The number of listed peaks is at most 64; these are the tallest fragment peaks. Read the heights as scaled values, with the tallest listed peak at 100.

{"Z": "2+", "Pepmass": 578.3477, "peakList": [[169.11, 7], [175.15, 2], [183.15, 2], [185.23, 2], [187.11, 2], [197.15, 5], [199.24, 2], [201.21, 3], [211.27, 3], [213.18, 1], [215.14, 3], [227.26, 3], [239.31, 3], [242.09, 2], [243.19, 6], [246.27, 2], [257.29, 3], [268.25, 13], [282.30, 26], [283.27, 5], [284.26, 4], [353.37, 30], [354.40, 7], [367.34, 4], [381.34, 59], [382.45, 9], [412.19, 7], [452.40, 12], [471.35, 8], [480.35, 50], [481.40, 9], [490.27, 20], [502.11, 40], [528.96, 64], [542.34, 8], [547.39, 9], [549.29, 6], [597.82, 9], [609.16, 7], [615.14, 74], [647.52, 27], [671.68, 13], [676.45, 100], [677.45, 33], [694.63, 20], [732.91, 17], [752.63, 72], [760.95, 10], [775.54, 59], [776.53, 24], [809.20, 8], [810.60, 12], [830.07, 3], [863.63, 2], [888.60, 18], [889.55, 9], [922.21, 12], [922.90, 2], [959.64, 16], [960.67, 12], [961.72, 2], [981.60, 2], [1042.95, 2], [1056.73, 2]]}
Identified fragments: 175.15: y1; 246.27: y2; 490.27: y4; 676.45: y6; 775.54: y7; 888.60: y8; 959.64: y9; 1056.73: y10; 528.96: y10^2; 197.15: b2; 268.25: b3; 381.34: b4; 480.35: b5; 981.60: b10; 471.35: y9-H2O^2; 169.11: a2; 353.37: a4; 452.40: a5; 382.45: b4 iso1; 481.40: b5 iso1; 677.45: y6 iso1; 776.53: y7 iso1; 889.55: y8 iso1; 960.67: y9 iso1
Peptide: VPAIVVSPFAR
ID confidence: near certain
Formula: C55H90N14O13; Calculated mass: 1154.6812 Da; Backbone bonds with an ion: 8 of 10; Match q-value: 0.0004; Observed mass: 1154.681 Da; Residues whose order the peaks leave open: V6-S7, P8-F9

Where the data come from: The peptides result from digestion with trypsin. Instrument = LTQ Orbitrap Velos. Fragment masses are of low resolution, good to about 0.5 m/z.